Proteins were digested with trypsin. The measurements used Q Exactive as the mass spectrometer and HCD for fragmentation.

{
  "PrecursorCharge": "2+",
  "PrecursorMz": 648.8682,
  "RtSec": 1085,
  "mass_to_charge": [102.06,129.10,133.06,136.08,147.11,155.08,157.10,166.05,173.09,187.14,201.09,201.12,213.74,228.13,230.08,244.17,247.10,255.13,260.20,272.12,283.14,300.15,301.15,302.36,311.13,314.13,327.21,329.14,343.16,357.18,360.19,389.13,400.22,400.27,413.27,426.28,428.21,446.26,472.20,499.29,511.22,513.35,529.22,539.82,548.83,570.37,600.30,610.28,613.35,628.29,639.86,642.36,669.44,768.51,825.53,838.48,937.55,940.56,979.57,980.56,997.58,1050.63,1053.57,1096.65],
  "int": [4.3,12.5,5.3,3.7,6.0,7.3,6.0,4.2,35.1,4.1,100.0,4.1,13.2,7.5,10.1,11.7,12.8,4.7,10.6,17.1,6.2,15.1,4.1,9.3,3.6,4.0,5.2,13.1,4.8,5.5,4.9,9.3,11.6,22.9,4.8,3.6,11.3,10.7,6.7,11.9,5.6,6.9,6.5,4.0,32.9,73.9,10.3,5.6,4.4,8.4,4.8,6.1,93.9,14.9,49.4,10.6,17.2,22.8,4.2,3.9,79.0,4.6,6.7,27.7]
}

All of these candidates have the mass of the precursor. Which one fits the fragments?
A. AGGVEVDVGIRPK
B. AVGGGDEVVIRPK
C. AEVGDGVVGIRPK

C, i.e. AEVGDGVVGIRPK. b and y ions with a match: 9 for A, 7 for B and 22 for C.

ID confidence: 0.99
Assigned peaks: 102.06 E immonium; 129.10 y1-H2O; 147.11 y1; 157.10 internal VG; 173.09 a2; 201.09 b2; 230.08 internal GDG; 244.17 y2; 272.12 internal VGD; 300.15 b3; 327.21 internal GIR; 329.14 internal VGDG; 357.18 b4; 400.27 y3; 413.27 y8++; 426.28 internal VGIR; 472.20 b5; 499.29 y10++; 511.22 b6-H2O; 513.35 y4; 529.22 b6; 539.82 y11-H2O++; 548.83 y11++; 570.37 y5; 600.30 a7; 610.28 b7-H2O; 613.35 y12++; 628.29 b7; 639.86 p-H2O++; 669.44 y6; 768.51 y7; 825.53 y8; 940.56 y9; 979.57 y10-H2O; 980.56 y10-NH3; 997.58 y10; 1053.57 b11; 1096.65 y11